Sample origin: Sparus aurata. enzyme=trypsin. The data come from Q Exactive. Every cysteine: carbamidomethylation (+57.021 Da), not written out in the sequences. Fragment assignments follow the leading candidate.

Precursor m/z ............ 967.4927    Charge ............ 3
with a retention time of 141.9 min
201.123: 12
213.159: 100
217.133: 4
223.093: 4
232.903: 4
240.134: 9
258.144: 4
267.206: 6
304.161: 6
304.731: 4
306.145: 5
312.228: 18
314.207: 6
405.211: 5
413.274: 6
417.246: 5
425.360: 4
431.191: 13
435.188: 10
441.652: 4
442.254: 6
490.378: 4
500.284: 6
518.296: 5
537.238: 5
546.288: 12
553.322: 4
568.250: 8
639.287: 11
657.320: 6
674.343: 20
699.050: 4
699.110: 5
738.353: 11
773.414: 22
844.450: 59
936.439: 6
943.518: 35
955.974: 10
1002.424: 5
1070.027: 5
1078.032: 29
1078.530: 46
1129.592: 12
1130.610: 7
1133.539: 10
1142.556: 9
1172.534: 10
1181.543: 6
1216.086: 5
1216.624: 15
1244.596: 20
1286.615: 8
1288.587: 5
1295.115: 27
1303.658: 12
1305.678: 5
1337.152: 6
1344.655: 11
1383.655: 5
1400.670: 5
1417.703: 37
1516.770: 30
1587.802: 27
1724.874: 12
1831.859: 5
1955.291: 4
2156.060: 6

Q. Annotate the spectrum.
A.
* 304.161 = y2 +ER
* 417.246 = y3 +L
* 546.288 = y4 +E
* 674.343 = y5 +Q
* 773.414 = y6 +V
* 844.450 = y7 +A
* 943.518 = y8 +V
* 1129.592 = y9 +W
* 1216.624 = y10 +S
* 1303.658 = y11 +S
* 1417.703 = y12 +N
* 1516.770 = y13 +V
* 1587.802 = y14 +A
* 1724.874 = y15 +H
* 955.974 = y17++ +GE
* 1078.032 = y19++ +PF
* 1142.556 = y20++ +E
* 1216.086 = y21++ +F
* 1244.596 = y22++ +G
* 1295.115 = y23++ +T
* 1344.655 = y24++ +V
* 213.159 = b2 +VL
* 312.228 = b3 +V
* 413.274 = b4 +T
* 657.320 = b12++
* 1400.670 = y12-NH3
* 1133.539 = y20-H2O++
* 201.123 = int VT
* 240.134 = int VTG-H2O
* 258.144 = int VTG
* 306.145 = int TGF
* 314.207 = int LVT
* 405.211 = int VTGF
* 431.191 = int GFEP
* 435.188 = int TGFE
* 568.250 = int PFGEH
* 639.287 = int PFGEHA
* 1078.530 = y19++ iso1

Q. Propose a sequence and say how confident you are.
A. {"VLVTGFEPFGEHAVNSSWVAVQELER": "99%"}